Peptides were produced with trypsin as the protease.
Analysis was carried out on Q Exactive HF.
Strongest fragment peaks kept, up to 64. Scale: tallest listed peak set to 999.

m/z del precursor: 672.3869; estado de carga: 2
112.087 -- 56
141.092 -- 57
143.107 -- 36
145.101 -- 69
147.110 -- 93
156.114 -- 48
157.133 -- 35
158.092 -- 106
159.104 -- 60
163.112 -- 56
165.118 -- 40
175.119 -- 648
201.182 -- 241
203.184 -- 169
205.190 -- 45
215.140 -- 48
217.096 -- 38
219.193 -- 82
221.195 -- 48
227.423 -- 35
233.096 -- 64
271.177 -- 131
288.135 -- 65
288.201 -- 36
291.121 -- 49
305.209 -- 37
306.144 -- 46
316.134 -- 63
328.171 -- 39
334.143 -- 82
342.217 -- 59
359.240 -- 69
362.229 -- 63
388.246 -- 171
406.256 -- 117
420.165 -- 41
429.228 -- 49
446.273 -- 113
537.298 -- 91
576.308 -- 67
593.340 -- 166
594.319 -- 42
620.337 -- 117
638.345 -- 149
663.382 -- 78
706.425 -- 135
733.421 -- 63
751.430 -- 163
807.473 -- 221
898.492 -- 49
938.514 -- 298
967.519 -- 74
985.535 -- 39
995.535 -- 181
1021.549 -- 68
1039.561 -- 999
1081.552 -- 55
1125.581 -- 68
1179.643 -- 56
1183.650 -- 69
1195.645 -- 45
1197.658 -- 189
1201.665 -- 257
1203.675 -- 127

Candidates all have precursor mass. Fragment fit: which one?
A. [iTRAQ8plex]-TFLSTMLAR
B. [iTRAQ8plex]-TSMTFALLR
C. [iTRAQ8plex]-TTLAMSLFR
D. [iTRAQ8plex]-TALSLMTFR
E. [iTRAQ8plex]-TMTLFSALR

The answer is [iTRAQ8plex]-TMTLFSALR, option E. Match counts for b and y ions: 5 for A, 4 for B, 3 for C, 3 for D and 14 for E.

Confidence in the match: 0.99
Annotated peaks: 112.087 (R-NH3 immonium), 158.092 (y1-NH3), 175.119 (y1), 215.140 (int TL), 233.096 (int MT), 271.177 (y2-NH3), 288.135 (int FSA-H2O), 288.201 (y2), 306.144 (int FSA), 342.217 (y3-NH3), 359.240 (y3), 406.256 (b1), 446.273 (y4), 537.298 (b2), 576.308 (y5-NH3), 593.340 (y5), 620.337 (b3-H2O), 638.345 (b3), 663.382 (parent-H2O^2+), 706.425 (y6), 733.421 (b4-H2O), 751.430 (b4), 807.473 (y7), 898.492 (b5), 938.514 (y8), 967.519 (b6-H2O), 985.535 (b6)